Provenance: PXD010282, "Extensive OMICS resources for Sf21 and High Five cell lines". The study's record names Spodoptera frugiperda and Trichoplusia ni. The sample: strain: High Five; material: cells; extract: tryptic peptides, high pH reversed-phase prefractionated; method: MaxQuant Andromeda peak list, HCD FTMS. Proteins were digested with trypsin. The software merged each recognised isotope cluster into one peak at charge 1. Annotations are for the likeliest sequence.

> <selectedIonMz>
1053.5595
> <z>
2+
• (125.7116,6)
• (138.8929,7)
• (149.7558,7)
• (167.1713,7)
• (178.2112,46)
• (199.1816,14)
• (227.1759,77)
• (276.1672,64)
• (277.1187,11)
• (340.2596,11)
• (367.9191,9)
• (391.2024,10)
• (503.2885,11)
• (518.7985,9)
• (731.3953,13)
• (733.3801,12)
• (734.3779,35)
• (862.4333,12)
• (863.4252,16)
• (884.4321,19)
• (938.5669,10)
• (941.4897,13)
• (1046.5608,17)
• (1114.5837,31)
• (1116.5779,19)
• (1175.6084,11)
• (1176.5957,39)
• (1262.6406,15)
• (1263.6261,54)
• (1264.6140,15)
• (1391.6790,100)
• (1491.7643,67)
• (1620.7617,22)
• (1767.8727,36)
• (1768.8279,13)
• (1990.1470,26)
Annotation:
y2+	276.1672
y6+	733.3801
y7+	862.4333
y10+	1175.6084
y11+	1262.6406
y12+	1391.6790
b2+	227.1759
b3+	340.2596
a2+	199.1816
internal LIFE	503.2885
Interpretation: ILIFEVESGKQEQTLDTR
Confidence: 0.90
Modified residues: none
Error: +1.9 ppm
Protein: WD repeat-containing protein 61 isoform X1 (LOC113503531, A0A7E5WMJ8)
Position in protein: 154-171